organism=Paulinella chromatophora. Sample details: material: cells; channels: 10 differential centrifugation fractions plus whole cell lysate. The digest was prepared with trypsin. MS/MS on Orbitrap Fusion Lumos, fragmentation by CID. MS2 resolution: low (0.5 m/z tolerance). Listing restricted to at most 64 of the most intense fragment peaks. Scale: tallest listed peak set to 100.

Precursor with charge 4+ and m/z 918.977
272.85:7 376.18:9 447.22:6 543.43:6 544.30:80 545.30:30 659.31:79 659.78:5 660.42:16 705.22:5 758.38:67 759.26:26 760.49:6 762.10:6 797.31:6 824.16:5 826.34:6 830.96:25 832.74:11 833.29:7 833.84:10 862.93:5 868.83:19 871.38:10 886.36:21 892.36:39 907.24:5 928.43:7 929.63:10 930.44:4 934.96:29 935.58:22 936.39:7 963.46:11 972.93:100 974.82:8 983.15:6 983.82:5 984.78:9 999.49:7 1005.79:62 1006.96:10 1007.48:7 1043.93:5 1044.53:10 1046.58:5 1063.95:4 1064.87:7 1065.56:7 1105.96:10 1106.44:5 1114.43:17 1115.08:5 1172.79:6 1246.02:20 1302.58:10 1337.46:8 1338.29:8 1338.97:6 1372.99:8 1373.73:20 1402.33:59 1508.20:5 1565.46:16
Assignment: (+229.16)-NK(+229.16)PFNEGYNAAN(+0.98)GEYVDM(+15.99)LAAGIVDPAK(+229.16) [weak, 60%]; or (+229.16)-N(+0.98)K(+229.16)PFNEGYNAANGEYVDM(+15.99)LAAGIVDPAK(+229.16) [very weak, 15%]; or (+229.16)-NK(+229.16)PFN(+0.98)EGYNAANGEYVDM(+15.99)LAAGIVDPAK(+229.16) [very weak, 10%]
Observed mass: 3671.879 Da
Fragment assignments (first sequence):
  272.85 y_3++
  376.18 y_1
  447.22 y_2
  544.30 y_3
  545.30 y_3 M+1
  659.31 y_4
  758.38 y_5
  759.26 y_5 M+1
  797.31 b_10++
  832.74 b_11++
  871.38 y_6
  999.49 y_8
  1064.87 b_15++
  1105.96 b_16-NH3++ or b_16-H2O++
  1114.43 b_16++
  1246.02 b_18++
  1302.58 b_19++
  1337.46 b_20++
  1372.99 b_21++
  1508.20 b_24++
  1565.46 b_25++